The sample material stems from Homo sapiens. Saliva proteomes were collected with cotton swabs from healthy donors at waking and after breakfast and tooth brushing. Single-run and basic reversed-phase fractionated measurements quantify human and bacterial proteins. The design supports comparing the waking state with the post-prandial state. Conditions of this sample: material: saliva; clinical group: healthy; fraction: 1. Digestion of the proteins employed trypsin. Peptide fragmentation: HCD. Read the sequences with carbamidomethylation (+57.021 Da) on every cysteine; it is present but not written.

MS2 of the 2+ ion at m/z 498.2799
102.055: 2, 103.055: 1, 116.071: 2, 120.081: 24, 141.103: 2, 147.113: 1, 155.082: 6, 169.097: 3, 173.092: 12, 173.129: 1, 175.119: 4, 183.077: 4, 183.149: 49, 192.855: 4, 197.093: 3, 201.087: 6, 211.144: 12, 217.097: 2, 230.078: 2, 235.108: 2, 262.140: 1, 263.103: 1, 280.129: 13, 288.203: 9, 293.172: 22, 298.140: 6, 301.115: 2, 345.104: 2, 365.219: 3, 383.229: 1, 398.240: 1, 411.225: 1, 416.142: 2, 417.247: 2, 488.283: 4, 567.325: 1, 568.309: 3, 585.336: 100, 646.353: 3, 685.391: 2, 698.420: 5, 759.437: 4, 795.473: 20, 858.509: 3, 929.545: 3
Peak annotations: 102.055 is a1 | 141.103 is internal AP-CO | 169.097 is internal AP | 173.092 is a2 | 175.119 is y1 | 183.077 is b2-H2O | 183.149 is internal PI-CO | 201.087 is b2 | 211.144 is internal PI | 280.129 is b3-H2O | 288.203 is y2 | 293.172 is y5 2+ | 298.140 is b3 | 383.229 is a4 | 398.240 is y7 2+ | 411.225 is b4 | 417.247 is y3 | 488.283 is y4 | 567.325 is y5-H2O | 568.309 is y5-NH3 | 585.336 is y5 | 698.420 is y6 | 795.473 is y7
Leading candidate: Q[Deamidated]APIPAELR
ID confidence: near certain
Not ruled out: none
Mass error: +0.5 ppm
Share of listed intensity explained: 79%
Bond coverage: 7 of 8
Protein match: Chloride intracellular channel protein 3 (CLIC3, O95833)
Taxon: Homo sapiens
Observed mass: 994.545 Da